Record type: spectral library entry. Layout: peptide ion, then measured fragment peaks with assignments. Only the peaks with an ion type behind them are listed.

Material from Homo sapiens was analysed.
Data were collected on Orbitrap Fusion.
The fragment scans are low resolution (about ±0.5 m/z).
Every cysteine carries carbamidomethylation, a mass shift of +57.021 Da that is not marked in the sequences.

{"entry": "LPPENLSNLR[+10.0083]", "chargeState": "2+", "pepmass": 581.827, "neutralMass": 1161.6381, "mzs": [183.12, 185.12, 211.13, 298.16, 476.84, 499.33, 525.44, 612.38, 646.36, 726.44, 727.41, 855.43, 856.42, 952.54, 953.54, 961.48, 1049.55, 1050.54], "intensities": [28, 13, 14, 4, 34, 9, 100, 5, 4, 17, 5, 15, 6, 96, 42, 3, 5, 3], "ann": ["a2", "y1", "b2", "y2", "y8(2+)", "y4", "y9(2+)", "y5", "b6-H2O", "y6", "y6 iso1", "y7", "y7 iso1", "y8", "y8 iso1", "b9-NH3", "y9", "y9 iso1"]}
Confidence: confident, 99%